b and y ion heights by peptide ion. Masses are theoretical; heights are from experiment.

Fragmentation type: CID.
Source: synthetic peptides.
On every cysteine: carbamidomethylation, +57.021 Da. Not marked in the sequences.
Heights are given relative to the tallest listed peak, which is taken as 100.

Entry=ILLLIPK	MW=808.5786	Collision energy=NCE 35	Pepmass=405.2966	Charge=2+
696.502 ... 8 = y6
583.418 ... 100 = y5
566.428 ... 4 = b5
470.334 ... 12 = y4
453.344 ... 5 = b4
357.250 ... 5 = y3
348.755 ... 3 = y6 2+
340.259 ... 6 = b3
292.213 ... 1 = y5 2+
244.166 ... 6 = y2
227.175 ... 40 = b2
$$$$

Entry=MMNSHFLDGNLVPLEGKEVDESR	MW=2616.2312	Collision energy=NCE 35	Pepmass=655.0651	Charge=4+
1359.618 ... 3 = b12
1260.550 ... 2 = b11
1147.466 ... 2 = b10
976.402 ... 2 = b8
942.461 ... 2 = b17 2+
935.481 ... 1 = y17 2+
878.939 ... 4 = y16 2+
861.375 ... 3 = b7
829.404 ... 3 = y22 3+
821.426 ... 4 = y15 2+
785.724 ... 19 = y21 3+
735.894 ... 5 = y13 2+
718.699 ... 1 = y19 3+
680.313 ... 26 = b12 2+
679.352 ... 32 = y12 2+
673.013 ... 7 = y18 3+
671.657 ... 14 = b18 3+
630.779 ... 100 = b11 2+
629.817 ... 94 = y11 2+
623.990 ... 3 = y17 3+
601.222 ... 1 = b5
581.291 ... 2 = y10 2+
574.237 ... 5 = b10 2+
528.946 ... 2 = y14 3+
524.749 ... 4 = y9 2+
517.215 ... 2 = b9 2+
488.704 ... 2 = b8 2+
460.228 ... 2 = y8 2+
453.237 ... 7 = y12 3+
420.214 ... 14 = y11 3+
391.194 ... 3 = y3
263.088 ... 2 = b2
$$$$

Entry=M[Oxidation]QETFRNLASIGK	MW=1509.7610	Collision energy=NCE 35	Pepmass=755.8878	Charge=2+
1364.663 ... 30 = b12
1307.641 ... 100 = b11
1235.674 ... 18 = y11
1194.557 ... 45 = b10
1107.525 ... 95 = b9
1106.632 ... 32 = y10
1036.488 ... 40 = b8
1005.584 ... 15 = y9
923.404 ... 15 = b7
858.516 ... 15 = y8
809.361 ... 18 = b6
702.414 ... 58 = y7
682.370 ... 30 = y12 2+
654.324 ... 10 = b11 2+
653.260 ... 8 = b5
618.341 ... 18 = y11 2+
597.782 ... 12 = b10 2+
588.372 ... 70 = y6
554.266 ... 83 = b9 2+
553.819 ... 38 = y10 2+
518.748 ... 32 = b8 2+
506.192 ... 12 = b4
503.296 ... 10 = y9 2+
475.287 ... 30 = y5
462.206 ... 12 = b7 2+
429.761 ... 12 = y8 2+
405.144 ... 30 = b3
404.250 ... 62 = y4
351.711 ... 5 = y7 2+
317.218 ... 35 = y3
294.689 ... 10 = y6 2+
276.101 ... 10 = b2
$$$$

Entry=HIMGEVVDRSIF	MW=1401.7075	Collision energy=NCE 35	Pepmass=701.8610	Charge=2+
1265.656 ... 8 = y11
1237.636 ... 8 = b11
1152.572 ... 100 = y10
1124.552 ... 5 = b10
1037.520 ... 2 = b9
1021.531 ... 29 = y9
964.510 ... 5 = y8
881.419 ... 11 = b8
835.467 ... 16 = y7
766.392 ... 8 = b7
736.399 ... 13 = y6
667.323 ... 15 = b6
637.330 ... 56 = y5
633.332 ... 5 = y11 2+
619.322 ... 82 = b11 2+
576.790 ... 2 = y10 2+
568.255 ... 21 = b5
562.779 ... 34 = b10 2+
522.303 ... 14 = y4
519.263 ... 6 = b9 2+
511.269 ... 1 = y9 2+
482.759 ... 4 = y8 2+
441.213 ... 5 = b8 2+
439.212 ... 13 = b4
418.237 ... 1 = y7 2+
382.191 ... 8 = b3
366.202 ... 2 = y3
334.165 ... 2 = b6 2+
279.170 ... 12 = y2
251.150 ... 22 = b2
$$$$